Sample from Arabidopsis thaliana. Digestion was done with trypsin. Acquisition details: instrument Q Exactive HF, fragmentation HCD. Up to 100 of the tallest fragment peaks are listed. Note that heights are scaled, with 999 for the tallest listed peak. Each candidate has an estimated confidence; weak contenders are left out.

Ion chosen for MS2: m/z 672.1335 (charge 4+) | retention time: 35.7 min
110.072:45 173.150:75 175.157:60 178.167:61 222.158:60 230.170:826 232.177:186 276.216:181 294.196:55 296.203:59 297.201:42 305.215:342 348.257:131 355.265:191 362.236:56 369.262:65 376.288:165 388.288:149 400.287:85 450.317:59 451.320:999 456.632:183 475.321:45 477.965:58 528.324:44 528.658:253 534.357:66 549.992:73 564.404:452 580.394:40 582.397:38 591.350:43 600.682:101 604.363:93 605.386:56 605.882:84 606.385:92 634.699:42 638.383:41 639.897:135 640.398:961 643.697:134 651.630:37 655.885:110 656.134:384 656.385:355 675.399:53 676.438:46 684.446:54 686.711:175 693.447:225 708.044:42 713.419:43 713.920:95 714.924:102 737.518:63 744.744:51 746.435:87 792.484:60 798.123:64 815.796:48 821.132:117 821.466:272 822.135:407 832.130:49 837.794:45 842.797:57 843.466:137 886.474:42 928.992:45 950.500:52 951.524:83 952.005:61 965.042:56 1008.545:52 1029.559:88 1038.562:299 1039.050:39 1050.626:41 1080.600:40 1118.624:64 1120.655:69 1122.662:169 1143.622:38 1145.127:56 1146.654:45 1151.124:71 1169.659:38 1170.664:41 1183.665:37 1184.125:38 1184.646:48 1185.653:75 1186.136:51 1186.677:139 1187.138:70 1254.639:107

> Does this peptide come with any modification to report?
Yes, this peptide carries a TMTpro tag on the N-terminus, a TMTpro tag on K1, oxidation on M2, a TMTpro tag on K3 and a TMTpro tag on K12.

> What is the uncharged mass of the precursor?
Evaluating 4 × (m/z − 1.00728) gives 2684.505 Da.

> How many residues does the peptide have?
12 amino acid residues.

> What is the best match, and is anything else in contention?
1. [TMTpro]-K[TMTpro]M[Oxidation]K[TMTpro]DTDSEEELK[TMTpro] [very strong, 99%]

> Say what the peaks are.
305.215 [whole tag] | 369.262 [b1++] | 451.320 [y1] | 477.965 [b4+++] | 549.992 [b6+++] | 564.404 [y2] | 656.134 [precursor-CH4SO++++] | 656.385 [precursor-CH4SO++++ M+1] | 693.447 [y3] | 708.044 [b10+++] | 737.518 [b1] | 951.524 [y5] | 1038.562 [y6] | 1254.639 [y8]

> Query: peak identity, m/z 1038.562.
Identity of m/z 1038.562: y6 - the last 6 residues (SEEELK), charge 1+.

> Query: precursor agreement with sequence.
The m/z should be 672.1335 in theory, so the error is 0.0 ppm.